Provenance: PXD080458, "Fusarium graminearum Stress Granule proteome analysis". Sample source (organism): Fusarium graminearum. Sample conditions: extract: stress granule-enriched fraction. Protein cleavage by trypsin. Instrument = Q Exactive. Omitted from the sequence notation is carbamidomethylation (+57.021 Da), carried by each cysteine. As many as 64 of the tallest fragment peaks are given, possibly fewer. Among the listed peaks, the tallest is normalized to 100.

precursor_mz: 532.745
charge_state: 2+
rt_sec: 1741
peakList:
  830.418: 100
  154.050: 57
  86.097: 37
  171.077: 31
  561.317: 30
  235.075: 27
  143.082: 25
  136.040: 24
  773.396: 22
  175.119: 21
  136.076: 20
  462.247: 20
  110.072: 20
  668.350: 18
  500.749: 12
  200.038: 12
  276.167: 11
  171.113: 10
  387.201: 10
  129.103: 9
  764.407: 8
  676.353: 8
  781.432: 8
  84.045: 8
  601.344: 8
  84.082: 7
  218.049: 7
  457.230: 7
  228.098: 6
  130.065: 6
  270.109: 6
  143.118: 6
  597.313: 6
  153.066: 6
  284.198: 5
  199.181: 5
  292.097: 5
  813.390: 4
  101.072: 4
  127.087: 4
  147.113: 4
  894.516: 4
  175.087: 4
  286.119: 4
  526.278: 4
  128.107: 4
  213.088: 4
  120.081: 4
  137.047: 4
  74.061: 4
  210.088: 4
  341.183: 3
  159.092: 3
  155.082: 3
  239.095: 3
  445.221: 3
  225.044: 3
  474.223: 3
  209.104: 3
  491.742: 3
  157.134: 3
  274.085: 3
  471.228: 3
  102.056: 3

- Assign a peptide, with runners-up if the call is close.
  SM(ox)GPDVWTR
Estimated confidence: 0.99

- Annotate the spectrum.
  74.061	T immonium
159.092	W immonium
171.077	b2-CH4SO
175.119	y1
228.098	b3-CH4SO
235.075	b2
270.109	int GPD
274.085	b3-H2O
276.167	y2
292.097	b3
387.201	y6^2
445.221	y3-NH3
462.247	y3
500.749	p-CH4SO^2
561.317	y4
773.396	y6
813.390	y7-NH3
830.418	y7

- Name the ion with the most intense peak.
  m/z: 830.418 | Ion: y7 | Description: the last 7 residues (GPDVWTR), charge 1+

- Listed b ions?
  b2 and b3.

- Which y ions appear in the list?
  y1, y2, y3, y4, y6 and y7.

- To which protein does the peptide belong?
  Eukaryotic translation initiation factor 4E type 3 (FUG_LOCUS122233, A0A2H3HRQ1, Gibberella zeae), residues 129 to 137.